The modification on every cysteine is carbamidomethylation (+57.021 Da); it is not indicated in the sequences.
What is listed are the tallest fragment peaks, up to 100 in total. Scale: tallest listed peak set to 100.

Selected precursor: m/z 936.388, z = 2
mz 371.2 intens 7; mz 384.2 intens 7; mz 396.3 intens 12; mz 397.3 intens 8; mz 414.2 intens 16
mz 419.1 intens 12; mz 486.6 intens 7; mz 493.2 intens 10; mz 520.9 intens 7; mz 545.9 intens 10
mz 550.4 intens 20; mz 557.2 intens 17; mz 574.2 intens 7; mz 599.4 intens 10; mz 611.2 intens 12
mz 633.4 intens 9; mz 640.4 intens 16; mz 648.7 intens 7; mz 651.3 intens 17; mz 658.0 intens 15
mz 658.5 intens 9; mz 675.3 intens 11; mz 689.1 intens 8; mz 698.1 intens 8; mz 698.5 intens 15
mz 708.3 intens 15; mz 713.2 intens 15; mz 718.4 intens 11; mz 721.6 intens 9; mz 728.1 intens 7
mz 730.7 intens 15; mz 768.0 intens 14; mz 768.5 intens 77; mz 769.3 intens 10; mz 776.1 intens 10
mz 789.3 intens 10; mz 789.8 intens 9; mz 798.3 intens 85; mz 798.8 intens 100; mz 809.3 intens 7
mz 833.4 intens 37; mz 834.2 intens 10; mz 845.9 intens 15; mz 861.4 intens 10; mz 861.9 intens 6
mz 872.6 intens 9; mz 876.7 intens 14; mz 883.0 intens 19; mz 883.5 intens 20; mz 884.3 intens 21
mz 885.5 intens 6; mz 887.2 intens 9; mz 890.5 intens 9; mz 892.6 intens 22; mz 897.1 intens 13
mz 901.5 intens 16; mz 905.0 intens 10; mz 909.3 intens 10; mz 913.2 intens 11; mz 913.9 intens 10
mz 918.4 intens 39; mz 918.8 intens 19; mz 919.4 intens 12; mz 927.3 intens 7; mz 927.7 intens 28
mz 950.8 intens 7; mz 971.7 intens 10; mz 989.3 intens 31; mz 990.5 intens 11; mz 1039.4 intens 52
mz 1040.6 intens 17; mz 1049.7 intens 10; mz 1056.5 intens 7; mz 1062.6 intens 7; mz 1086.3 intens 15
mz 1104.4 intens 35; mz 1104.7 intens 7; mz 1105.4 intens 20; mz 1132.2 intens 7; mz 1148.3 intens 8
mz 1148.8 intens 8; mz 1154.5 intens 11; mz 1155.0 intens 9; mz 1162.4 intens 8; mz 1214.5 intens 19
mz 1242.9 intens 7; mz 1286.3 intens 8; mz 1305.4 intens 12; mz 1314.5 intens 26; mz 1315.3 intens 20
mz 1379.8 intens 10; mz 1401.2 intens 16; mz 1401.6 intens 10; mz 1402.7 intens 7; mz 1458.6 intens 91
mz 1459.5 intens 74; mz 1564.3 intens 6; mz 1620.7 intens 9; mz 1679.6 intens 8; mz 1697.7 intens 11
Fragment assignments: 493.2 [y4] | 640.4 [y5 +F] | 768.5 [y7 +AG] | 883.5 [y8 +D] | 1039.4 [y10 +GV] | 1154.5 [y11 +D] | 1314.5 [y12 +C] | 658.0 [y12^2+] | 1401.6 [y13 +S] | 1458.6 [y14 +G] | 798.3 [y15^2+ +H] | 414.2 [b3 +YLH] | 718.4 [b6 +GSC] | 833.4 [b7 +D] | 890.5 [b8 +G] | 989.3 [b9 +V] | 1104.4 [b10 +D] | 1697.7 [b16] | 419.1 [y3-NH3] | 1214.5 [b12-H2O] | 1679.6 [b16-H2O] | 927.3 [parent-H2O^2+] | 769.3 [y7 iso1] | 834.2 [b7 iso1] | 990.5 [b9 iso1] | 1040.6 [y10 iso1] | 1315.3 [y12 iso1] | 1402.7 [y13 iso1] | 1459.5 [y14 iso1]
Putative peptide: YLHGSCDGVDAGFGCTR
ID confidence: 99%
Next best: nothing close
Matched intensity: 45% | Bond coverage: 12 of 16 | Protein's organism: Prymnesium parvum

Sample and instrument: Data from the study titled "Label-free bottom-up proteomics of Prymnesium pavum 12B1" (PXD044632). organism=Prymnesium parvum. Experimental condition: strain: 12B1; material: lyophilized cell pellet; extract: tryptic peptides (urea/SDS lysate). Digestion enzyme: trypsin. Instrument = Orbitrap Fusion; fragmentation = CID. MS2 resolution: low (0.5 m/z tolerance).